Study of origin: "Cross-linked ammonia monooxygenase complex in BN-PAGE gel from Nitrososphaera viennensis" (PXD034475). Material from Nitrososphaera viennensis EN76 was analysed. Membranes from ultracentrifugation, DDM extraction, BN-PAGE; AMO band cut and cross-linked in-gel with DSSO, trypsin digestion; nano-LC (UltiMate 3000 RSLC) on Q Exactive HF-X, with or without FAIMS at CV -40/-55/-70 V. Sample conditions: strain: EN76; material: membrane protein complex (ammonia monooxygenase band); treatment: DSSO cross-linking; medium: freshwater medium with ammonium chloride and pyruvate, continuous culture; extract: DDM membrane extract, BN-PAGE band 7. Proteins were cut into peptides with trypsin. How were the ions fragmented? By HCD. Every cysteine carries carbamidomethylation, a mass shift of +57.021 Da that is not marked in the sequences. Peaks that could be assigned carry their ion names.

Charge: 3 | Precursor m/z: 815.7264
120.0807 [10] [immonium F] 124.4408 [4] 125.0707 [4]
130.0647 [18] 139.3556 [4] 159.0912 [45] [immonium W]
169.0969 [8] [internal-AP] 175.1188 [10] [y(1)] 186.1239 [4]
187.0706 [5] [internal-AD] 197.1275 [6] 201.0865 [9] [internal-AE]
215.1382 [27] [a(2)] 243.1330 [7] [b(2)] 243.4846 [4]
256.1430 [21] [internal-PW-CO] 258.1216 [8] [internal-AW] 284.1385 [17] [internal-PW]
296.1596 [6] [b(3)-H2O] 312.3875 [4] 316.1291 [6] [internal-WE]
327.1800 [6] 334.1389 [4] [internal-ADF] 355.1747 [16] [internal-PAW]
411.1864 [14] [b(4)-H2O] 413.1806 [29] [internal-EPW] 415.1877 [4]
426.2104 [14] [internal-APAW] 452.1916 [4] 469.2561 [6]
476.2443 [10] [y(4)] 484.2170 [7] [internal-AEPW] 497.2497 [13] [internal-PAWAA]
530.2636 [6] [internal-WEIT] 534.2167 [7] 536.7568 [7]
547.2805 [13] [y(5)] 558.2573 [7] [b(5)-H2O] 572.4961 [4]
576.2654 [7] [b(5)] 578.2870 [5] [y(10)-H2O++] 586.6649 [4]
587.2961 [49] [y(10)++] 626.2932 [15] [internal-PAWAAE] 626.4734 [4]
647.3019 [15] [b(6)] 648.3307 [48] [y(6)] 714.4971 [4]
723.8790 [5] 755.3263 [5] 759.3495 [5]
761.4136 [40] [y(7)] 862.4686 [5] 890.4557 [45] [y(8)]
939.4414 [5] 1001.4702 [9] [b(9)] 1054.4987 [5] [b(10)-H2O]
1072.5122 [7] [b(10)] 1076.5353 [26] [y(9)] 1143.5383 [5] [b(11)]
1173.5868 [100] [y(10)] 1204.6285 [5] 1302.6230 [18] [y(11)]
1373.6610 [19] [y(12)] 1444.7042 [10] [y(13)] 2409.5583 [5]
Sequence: EIADFAPAWAAEPWEITAATER
Est. probability: 99%
Elemental formula: C112H161N27O35
Calculated monoisotopic mass: 2444.1648 Da
Intensity explained: 84%
Cleavages seen: 14 of 21
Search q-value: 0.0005
Measured neutral mass: 2444.157 Da
Order not shown by the fragments: E1-I2, A3-F5, P7-W9, A19-E21